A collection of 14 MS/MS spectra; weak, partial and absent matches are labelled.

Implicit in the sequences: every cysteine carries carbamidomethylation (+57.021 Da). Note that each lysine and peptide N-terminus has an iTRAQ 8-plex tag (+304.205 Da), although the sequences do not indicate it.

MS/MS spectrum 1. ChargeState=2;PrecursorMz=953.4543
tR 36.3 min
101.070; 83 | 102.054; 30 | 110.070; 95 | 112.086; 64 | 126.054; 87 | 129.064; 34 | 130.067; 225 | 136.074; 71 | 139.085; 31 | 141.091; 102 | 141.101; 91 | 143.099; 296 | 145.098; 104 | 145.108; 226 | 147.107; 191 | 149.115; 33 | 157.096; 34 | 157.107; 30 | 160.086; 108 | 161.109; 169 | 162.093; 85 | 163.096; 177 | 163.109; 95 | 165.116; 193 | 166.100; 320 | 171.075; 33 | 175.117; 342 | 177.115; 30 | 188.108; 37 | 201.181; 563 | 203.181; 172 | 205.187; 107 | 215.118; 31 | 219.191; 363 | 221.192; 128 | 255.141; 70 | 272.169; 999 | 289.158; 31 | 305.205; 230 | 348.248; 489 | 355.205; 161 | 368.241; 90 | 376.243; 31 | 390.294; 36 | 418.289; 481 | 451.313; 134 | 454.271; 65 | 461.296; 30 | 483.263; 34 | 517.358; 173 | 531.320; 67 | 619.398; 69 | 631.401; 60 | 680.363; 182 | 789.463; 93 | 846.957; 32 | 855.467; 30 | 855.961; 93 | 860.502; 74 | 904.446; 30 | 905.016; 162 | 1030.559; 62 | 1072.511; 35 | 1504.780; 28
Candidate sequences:
* LVNSAATS[Phospho]PEVT[Phospho]PR, 90%
* LVNSAAT[Phospho]SPEVT[Phospho]PR, 10%
The site of the modification is ambiguous.
Monoisotopic mass: 1904.8953 Da | Order not fixed by the main ion series: S4-A5, T7-T12
Identified fragments, assuming the first: {"y2": 272.17, "b1": 418.29, "y1": 175.12, "y6-H3PO4": 680.36, "b2": 517.36, "y3-H3PO4": 355.21, "b5": 789.46, "b6": 860.50, "y2-NH3": 255.14, "y4-H3PO4": 454.27, "imm(R-NH3)": 112.09, "b3": 631.40, "a1": 390.29, "y1-H2O": 157.11, "prec-H3PO4^2": 904.45, "imm(E)": 102.05}

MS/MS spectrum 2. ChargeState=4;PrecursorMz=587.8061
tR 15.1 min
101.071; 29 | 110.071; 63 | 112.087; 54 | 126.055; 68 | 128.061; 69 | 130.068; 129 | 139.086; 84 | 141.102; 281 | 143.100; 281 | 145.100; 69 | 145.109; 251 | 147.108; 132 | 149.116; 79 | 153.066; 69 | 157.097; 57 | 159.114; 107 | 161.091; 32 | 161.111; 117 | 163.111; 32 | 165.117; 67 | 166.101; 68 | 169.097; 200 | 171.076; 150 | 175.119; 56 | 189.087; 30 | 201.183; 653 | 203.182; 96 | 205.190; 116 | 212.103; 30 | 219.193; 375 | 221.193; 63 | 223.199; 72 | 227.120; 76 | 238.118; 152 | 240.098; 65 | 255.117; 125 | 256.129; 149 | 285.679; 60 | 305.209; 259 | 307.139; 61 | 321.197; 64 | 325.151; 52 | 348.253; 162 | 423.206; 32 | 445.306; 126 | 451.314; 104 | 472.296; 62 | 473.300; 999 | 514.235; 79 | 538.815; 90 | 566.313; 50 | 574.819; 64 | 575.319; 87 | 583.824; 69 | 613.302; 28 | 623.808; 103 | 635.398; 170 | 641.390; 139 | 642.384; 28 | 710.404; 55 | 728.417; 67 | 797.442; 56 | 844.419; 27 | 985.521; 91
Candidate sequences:
* PAPASSTSVGSGSRS[Phospho]PSK, 55%
* PAPASSTSVGS[Phospho]GSRSPSK, 10%
* PAPASSTSVGSGS[Phospho]RSPSK, 10%
* PAPASS[Phospho]TSVGSGSRSPSK, 5%
* something unlisted, 20%
The site of the modification is ambiguous.
Identified fragments, assuming the first: {"b2": 473.30, "tag ion": 305.21, "y3": 635.40, "int(PAS-H2O)": 238.12, "int(PAS)": 256.13, "b4": 641.39, "a2": 445.31, "y1": 451.31, "y9^2": 623.81, "b8-H2O": 985.52, "y9-H3PO4^2 iso1": 575.32, "b5": 728.42, "y9-H3PO4^2": 574.82, "b6-H2O": 797.44, "b5-H2O": 710.40, "imm(R-NH3)": 112.09}

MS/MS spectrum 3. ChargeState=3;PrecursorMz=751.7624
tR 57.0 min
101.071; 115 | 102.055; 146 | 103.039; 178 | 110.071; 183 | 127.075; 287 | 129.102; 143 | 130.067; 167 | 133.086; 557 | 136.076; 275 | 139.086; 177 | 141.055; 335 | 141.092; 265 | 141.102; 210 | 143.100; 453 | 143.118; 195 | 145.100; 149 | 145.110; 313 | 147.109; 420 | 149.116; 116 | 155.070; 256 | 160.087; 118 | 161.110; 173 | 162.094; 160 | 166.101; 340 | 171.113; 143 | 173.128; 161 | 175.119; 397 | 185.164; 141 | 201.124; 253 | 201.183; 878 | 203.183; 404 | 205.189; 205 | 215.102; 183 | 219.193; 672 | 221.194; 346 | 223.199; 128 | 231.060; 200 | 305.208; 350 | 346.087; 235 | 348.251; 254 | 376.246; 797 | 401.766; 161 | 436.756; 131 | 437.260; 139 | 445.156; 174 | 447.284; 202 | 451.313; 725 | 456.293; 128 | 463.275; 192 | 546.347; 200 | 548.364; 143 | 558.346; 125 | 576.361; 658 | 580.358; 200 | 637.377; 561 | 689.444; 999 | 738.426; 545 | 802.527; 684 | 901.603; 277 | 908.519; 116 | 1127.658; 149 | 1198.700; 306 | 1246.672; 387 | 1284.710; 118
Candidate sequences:
* ALSLLRS[Phospho]ELNRIISQR, 70%
* ALSLLRSELNRIIS[Phospho]QR, 20%
The site of the modification is ambiguous.
Protein: Probable cytochrome P450 4ad1 (Cyp4ad1, Q9V4T3) | Position in protein: 241-256
Identified fragments, assuming the first: {"b4": 689.44, "b1": 376.25, "b5": 802.53, "b3": 576.36, "y1": 175.12, "tag ion": 305.21, "a1": 348.25, "imm(E)": 102.06, "a3": 548.36, "b3-H2O": 558.35, "imm(Q)": 101.07}

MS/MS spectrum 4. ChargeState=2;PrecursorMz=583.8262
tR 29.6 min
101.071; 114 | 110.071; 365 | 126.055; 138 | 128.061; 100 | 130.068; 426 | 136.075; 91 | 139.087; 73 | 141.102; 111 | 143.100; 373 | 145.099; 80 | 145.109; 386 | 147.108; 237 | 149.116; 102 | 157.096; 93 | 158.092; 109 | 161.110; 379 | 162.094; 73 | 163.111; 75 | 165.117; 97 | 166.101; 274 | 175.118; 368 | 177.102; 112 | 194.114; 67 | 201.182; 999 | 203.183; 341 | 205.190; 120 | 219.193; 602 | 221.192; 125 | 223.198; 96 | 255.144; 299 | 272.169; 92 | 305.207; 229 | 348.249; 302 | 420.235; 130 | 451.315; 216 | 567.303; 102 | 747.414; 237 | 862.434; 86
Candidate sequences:
* DFISQPR, 95%
Monoisotopic mass: 1165.6398 Da | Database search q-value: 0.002 | Protein: V-type proton ATPase subunit B (Vha55, P31409) | Position in protein: 17-23 | Order not fixed by the main ion series: I3-Q5
Identified fragments: {"y1": 175.12, "y2-NH3": 255.14, "y6": 747.41, "b1": 420.24, "imm(Q)": 101.07, "y1-NH3": 158.09, "b2": 567.30, "y2": 272.17}

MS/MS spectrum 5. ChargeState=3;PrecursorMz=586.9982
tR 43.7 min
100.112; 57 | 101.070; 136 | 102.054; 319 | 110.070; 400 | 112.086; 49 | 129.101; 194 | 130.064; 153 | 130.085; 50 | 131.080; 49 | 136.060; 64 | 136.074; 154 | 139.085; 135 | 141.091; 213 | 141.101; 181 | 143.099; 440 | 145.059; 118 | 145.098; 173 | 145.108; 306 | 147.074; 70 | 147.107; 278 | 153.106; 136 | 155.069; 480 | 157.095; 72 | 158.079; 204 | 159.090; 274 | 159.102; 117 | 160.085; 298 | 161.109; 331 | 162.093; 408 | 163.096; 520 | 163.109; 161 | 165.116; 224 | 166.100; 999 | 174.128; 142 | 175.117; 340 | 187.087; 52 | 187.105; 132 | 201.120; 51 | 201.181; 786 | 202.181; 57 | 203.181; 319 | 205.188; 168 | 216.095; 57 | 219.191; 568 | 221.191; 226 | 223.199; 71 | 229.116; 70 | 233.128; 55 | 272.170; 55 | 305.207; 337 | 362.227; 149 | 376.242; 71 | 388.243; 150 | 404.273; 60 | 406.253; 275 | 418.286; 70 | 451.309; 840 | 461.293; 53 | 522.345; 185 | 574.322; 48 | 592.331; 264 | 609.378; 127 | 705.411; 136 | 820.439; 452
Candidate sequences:
* TWIDVSGSSAK, 90%
Monoisotopic mass: 1757.9773 Da | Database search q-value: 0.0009 | Order not fixed by the main ion series: V5-S8
Identified fragments: {"y1": 451.31, "b4": 820.44, "tag ion": 305.21, "b1": 406.25, "imm(W)": 159.09, "b2": 592.33, "y2": 522.35, "b3": 705.41, "y3": 609.38, "b2-H2O": 574.32}

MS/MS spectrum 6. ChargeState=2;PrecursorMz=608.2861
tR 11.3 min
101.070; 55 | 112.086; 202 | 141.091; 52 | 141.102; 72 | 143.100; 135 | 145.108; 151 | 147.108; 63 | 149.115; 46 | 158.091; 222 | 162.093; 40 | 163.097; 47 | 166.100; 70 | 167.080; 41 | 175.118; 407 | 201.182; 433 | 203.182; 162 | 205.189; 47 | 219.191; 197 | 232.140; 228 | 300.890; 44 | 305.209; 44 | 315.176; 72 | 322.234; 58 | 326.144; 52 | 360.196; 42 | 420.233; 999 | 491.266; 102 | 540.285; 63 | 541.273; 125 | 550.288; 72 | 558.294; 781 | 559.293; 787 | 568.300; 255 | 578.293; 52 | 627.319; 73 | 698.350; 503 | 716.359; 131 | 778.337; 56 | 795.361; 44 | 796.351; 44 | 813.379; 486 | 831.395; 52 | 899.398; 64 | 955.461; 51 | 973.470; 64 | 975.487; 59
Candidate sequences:
* DAS[Phospho]PTQGR, 98%
Monoisotopic mass: 1214.5599 Da | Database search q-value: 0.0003 | Protein: AT07729p (Klp59D, Q8IHF4) | Position in protein: 143-150 | Order not fixed by the main ion series: P4-T5
Identified fragments: {"b1": 420.23, "prec-H3PO4^2": 559.29, "y5": 558.29, "y7-H3PO4": 698.35, "y1": 175.12, "y2": 232.14, "y1-NH3": 158.09, "imm(R-NH3)": 112.09, "y5-NH3": 541.27, "b2": 491.27, "y6-H3PO4": 627.32, "y5-H2O": 540.29, "imm(Q)": 101.07, "tag ion": 305.21, "y3": 360.20}

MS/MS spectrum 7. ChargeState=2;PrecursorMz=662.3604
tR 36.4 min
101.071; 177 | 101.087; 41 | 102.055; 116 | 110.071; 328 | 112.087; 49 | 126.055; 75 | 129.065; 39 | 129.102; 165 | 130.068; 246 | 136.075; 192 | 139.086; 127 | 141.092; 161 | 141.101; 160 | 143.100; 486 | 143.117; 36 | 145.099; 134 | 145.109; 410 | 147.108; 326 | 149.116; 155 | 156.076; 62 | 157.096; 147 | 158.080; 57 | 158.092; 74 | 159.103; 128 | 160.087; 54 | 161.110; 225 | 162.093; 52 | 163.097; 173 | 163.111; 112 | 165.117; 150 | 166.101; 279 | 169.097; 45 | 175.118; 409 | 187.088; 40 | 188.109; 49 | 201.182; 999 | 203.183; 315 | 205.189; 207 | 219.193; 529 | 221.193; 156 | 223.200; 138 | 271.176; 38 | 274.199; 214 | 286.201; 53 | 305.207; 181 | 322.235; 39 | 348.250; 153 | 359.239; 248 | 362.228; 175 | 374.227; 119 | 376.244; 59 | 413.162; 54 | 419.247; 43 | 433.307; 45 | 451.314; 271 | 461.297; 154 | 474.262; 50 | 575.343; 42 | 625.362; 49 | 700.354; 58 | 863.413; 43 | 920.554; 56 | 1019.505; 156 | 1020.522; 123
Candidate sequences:
* GVYPEDALR, 90%
Monoisotopic mass: 1322.7137 Da | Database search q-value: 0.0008 | Protein: MICOS complex subunit Mic60 (Mitofilin, P91928) | Position in protein: 605-613 | Order not fixed by the main ion series: P4-E5, A7-L8
Identified fragments: {"y1": 175.12, "y3": 359.24, "imm(Y)": 136.08, "tag ion": 305.21, "b1": 362.23, "b2": 461.30, "imm(E)": 102.06, "y1-NH3": 158.09, "y6": 700.35, "y4": 474.26, "imm(R-NH3)": 112.09, "a2": 433.31, "y7": 863.41, "y2-NH3": 271.18}

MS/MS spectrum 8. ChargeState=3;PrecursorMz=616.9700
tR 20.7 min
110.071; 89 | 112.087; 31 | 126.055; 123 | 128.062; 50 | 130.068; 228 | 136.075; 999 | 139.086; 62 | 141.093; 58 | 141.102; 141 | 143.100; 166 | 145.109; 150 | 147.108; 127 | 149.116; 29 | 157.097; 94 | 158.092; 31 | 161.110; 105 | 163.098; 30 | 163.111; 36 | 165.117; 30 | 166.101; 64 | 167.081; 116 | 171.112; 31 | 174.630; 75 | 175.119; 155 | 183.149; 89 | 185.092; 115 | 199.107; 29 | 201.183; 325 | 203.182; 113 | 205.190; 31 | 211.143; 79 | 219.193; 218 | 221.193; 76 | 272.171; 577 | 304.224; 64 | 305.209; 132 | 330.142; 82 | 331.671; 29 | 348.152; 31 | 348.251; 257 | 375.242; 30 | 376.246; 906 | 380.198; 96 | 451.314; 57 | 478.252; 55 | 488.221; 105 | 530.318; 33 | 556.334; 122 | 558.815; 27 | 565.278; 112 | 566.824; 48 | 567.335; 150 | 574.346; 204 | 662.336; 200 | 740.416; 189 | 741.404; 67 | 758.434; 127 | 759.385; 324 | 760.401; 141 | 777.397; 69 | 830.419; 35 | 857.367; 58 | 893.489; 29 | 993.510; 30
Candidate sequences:
* APTPSYAPPSHS[Phospho]PR, 95%
Monoisotopic mass: 1847.8874 Da | Order not fixed by the main ion series: P2-T3, P4-S5, Y6-A7, P8-S12
Identified fragments: {"imm(Y)": 136.08, "b1": 376.25, "y2": 272.17, "y7-H3PO4": 759.39, "a1": 348.25, "b3": 574.35, "y6-H3PO4": 662.34, "b5-H2O": 740.42, "y1": 175.12, "tag ion": 305.21, "b5": 758.43, "b3-H2O": 556.33, "int(PS-H2O)": 167.08, "int(PS)": 185.09, "y5-H3PO4": 565.28, "y7-H3PO4^2": 380.20, "int(PS-CO)": 157.10, "imm(H)": 110.07, "int(PSY-H2O)": 330.14, "y7": 857.37, "y4-H3PO4": 478.25, "y8-H3PO4": 830.42, "int(PSY)": 348.15, "imm(R-NH3)": 112.09, "y1-NH3": 158.09, "int(PT-CO)": 171.11, "int(PT)": 199.11, "y6-H3PO4^2": 331.67}

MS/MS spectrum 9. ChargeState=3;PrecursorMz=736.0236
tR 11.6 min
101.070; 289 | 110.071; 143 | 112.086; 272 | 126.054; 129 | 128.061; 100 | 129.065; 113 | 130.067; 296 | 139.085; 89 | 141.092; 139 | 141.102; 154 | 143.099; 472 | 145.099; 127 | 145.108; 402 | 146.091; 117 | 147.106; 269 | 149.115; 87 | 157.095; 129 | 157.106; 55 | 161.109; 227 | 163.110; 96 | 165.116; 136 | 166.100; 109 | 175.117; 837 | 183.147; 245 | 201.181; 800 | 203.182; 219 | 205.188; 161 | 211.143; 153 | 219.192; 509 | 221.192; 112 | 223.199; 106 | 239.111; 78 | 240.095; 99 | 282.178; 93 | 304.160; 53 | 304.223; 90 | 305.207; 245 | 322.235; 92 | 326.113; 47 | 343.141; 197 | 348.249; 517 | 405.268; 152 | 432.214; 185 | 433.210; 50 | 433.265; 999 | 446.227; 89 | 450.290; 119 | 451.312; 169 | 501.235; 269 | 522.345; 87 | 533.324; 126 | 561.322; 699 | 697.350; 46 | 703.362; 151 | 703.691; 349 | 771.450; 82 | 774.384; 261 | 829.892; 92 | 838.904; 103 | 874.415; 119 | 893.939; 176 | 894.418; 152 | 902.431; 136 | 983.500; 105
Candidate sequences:
* QQPLASSSNPHRS[Phospho]QER, 85%
* something unlisted, 15%
Monoisotopic mass: 2205.0595 Da | Protein: Protein CASC3 (btz, A0A0B4KH64) | Position in protein: 323-338 | Order not fixed by the main ion series: P3-L4, A5-S13
Identified fragments: {"b1": 433.27, "y1": 175.12, "b2": 561.32, "prec-H3PO4^3 iso1": 703.69, "imm(Q)": 101.07, "imm(R-NH3)": 112.09, "y4-H3PO4": 501.24, "tag ion": 305.21, "y3": 432.21, "a1": 405.27, "prec-H3PO4^3": 703.36, "imm(H)": 110.07, "a2": 533.32, "int(PLA)": 282.18, "y7-H3PO4^2": 446.23, "b4": 771.45, "y1-H2O": 157.11, "y2": 304.16}

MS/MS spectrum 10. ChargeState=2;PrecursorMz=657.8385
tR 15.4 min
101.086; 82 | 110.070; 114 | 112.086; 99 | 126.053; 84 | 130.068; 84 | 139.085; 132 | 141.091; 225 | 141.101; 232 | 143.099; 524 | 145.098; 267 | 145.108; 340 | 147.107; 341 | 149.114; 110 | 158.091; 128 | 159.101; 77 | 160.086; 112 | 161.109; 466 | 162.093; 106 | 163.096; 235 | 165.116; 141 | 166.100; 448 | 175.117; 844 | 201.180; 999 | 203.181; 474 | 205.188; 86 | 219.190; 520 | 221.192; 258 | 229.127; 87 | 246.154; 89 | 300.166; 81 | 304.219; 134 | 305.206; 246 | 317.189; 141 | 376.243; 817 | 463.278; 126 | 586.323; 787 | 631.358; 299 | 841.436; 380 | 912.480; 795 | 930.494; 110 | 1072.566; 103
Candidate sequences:
* ASVS[Phospho]PATAAR, 99%
Monoisotopic mass: 1313.6647 Da | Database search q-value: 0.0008 | Protein: E3 ubiquitin-protein ligase hyd (hyd, P51592) | Position in protein: 2208-2217 | Order not fixed by the main ion series: V3-S4, P5-T7
Identified fragments: {"y1": 175.12, "b1": 376.24, "y6": 586.32, "y9-H3PO4": 841.44, "b4-H3PO4": 631.36, "y3": 317.19, "y1-NH3": 158.09, "b2": 463.28, "imm(R-NH3)": 112.09, "y2": 246.15, "y2-NH3": 229.13, "y3-NH3": 300.17}

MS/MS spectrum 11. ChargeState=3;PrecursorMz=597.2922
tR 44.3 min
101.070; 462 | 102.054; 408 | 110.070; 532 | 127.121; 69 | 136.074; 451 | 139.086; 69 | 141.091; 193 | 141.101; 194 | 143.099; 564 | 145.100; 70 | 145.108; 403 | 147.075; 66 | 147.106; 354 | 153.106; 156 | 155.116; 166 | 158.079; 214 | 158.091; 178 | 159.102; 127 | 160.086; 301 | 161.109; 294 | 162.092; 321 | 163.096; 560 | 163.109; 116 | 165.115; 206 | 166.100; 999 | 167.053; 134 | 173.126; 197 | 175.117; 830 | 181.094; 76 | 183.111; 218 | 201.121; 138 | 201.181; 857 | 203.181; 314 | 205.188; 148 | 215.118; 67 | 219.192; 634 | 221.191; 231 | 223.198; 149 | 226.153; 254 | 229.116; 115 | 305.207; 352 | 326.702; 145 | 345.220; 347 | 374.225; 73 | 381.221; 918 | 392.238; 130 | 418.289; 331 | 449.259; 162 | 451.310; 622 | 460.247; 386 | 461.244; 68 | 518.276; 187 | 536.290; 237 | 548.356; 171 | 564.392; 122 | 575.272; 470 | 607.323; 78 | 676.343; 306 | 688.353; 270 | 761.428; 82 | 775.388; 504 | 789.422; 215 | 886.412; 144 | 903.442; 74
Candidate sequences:
* SGSAS[Phospho]LQSLDDAVR, 98%
Monoisotopic mass: 1788.8562 Da | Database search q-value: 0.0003 | Order not fixed by the main ion series: S5-L6, A12-V13
Identified fragments: {"y1": 175.12, "y7": 775.39, "y5": 575.27, "imm(Q)": 101.07, "y4": 460.25, "tag ion": 305.21, "y3": 345.22, "b5-H3PO4": 676.34, "y6": 688.35, "b3": 536.29, "b6-H3PO4": 789.42, "b3-H2O": 518.28, "y1-NH3": 158.09, "b2": 449.26, "y8-NH3": 886.41, "b1": 392.24, "b4": 607.32, "y8": 903.44}

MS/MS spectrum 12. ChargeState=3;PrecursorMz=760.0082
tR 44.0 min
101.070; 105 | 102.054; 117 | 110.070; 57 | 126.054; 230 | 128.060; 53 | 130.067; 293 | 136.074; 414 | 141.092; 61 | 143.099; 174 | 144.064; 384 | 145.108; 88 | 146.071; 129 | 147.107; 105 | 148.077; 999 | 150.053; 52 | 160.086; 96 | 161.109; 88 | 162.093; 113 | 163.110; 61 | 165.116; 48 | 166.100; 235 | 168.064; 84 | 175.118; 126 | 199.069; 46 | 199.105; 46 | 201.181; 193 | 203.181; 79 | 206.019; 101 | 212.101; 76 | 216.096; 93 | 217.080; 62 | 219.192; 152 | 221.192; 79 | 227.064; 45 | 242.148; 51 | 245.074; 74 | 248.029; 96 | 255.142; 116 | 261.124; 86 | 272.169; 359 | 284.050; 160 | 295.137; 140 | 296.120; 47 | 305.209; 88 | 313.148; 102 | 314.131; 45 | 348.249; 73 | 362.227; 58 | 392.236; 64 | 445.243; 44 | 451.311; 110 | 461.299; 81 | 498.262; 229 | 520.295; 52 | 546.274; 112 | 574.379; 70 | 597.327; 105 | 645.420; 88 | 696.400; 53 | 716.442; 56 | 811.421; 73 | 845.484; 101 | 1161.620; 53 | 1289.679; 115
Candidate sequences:
* SQTTEDEY[Phospho]EDVVPEPR, 65%
* SQT[Phospho]TEDEYEDVVPEPR, 15%
* SQTT[Phospho]EDEYEDVVPEPR, 5%
The site of the modification is ambiguous.
Identified fragments, assuming the first: {"imm(Y)": 136.07, "y2": 272.17, "y4": 498.26, "y1": 175.12, "imm(E)": 102.05, "y2-NH3": 255.14, "y5": 597.33, "imm(Q)": 101.07, "tag ion": 305.21, "y7": 811.42, "b1": 392.24, "y6": 696.40, "b2": 520.30}

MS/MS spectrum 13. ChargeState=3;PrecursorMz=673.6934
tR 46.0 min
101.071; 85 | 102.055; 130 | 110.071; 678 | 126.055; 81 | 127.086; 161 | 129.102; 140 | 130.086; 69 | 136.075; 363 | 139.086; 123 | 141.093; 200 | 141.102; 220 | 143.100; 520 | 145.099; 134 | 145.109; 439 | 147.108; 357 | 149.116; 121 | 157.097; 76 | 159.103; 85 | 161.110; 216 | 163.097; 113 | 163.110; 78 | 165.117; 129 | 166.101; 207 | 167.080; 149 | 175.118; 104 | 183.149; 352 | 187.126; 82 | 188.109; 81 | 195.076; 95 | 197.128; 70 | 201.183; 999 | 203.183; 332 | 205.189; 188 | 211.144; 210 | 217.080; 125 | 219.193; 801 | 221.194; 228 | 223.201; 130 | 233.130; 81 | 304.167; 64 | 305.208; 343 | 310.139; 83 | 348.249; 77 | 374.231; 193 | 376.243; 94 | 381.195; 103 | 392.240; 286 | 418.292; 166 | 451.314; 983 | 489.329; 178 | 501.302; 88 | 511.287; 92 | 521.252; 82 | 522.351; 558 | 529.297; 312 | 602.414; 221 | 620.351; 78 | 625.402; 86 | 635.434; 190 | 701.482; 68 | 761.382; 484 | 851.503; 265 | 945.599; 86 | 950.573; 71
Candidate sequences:
* SHYS[Phospho]PLVSEIAK, 99%
Monoisotopic mass: 2018.0699 Da | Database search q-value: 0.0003 | Protein: Probable elongation factor 1-delta (eEF1delta, Q9VL18) | Position in protein: 34-45 | Order not fixed by the main ion series: Y3-L6, S8-E9
Identified fragments: {"y1": 451.31, "imm(H)": 110.07, "y2": 522.35, "b4-H3PO4": 761.38, "imm(Y)": 136.08, "tag ion": 305.21, "b2": 529.30, "b1": 392.24, "y5": 851.50, "y4-NH3^2": 374.23, "y3": 635.43, "imm(E)": 102.06, "b4-H3PO4^2": 381.20, "b2-H2O": 511.29, "a2": 501.30, "y6": 950.57}

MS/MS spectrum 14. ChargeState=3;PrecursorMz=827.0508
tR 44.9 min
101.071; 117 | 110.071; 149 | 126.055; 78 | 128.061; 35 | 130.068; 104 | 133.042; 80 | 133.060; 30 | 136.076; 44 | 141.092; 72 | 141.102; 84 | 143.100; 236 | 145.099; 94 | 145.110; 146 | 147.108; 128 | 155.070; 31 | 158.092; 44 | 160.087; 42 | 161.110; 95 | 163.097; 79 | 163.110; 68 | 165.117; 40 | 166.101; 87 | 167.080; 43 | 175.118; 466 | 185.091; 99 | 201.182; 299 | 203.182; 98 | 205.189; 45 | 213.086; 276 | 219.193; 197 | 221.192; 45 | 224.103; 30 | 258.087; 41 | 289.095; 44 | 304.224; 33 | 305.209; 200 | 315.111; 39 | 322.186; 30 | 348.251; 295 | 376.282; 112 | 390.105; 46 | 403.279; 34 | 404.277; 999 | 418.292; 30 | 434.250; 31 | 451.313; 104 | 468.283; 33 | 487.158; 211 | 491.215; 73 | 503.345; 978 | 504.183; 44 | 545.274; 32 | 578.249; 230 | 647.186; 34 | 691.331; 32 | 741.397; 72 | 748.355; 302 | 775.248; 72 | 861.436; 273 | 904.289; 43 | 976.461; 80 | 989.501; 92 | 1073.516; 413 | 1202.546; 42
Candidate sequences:
* VVPCGGDCQEPDLGLSNSDR, 99%
Monoisotopic mass: 2478.1422 Da | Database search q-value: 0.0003 | Order not fixed by the main ion series: P3-D7, C8-Q9, N17-D19
Identified fragments: {"b1": 404.28, "b2": 503.35, "y1": 175.12, "y10": 1073.52, "y7": 748.36, "int(PD)": 213.09, "y8": 861.44, "y5": 578.25, "int(PCGGD)": 487.16, "tag ion": 305.21, "imm(Q)": 101.07, "a1": 376.28, "int(PD-CO)": 185.09, "b7": 989.50, "imm(C(cam))": 133.04, "y9": 976.46, "y4": 491.22, "int(CGGD)": 390.11, "y1-NH3": 158.09, "int(CQ)": 289.10, "y11": 1202.55, "int(PC)": 258.09, "int(PCG)": 315.11, "int(PCGGDC)": 647.19, "y6": 691.33}

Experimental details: The sample is from Drosophila melanogaster. The study asks how Wolbachia (wMel) infection changes the phosphoproteome of the male reproductive system of Drosophila melanogaster, in relation to spermatogenesis. Male reproductive systems from Wolbachia-infected flies and uninfected (Wolbachia-free) flies were compared in three biological replicates each using iTRAQ labelling and phosphopeptide enrichment. Male reproductive systems (testis, accessory gland, ejaculatory duct and bulb) dissected; proteins extracted, digested, iTRAQ-labelled, phosphopeptides enriched with TiO2; LC-MS/MS on Q Exactive HF. Sample details: material: male reproductive system (testis, accessory gland, ejaculatory duct, ejaculatory bulb); extract: TiO2 phosphopeptide enrichment; mixed conditions: Wolbachia wMel-infected and uninfected males, 3 replicates each. Proteins were digested with trypsin. Acquired on Q Exactive HF with HCD.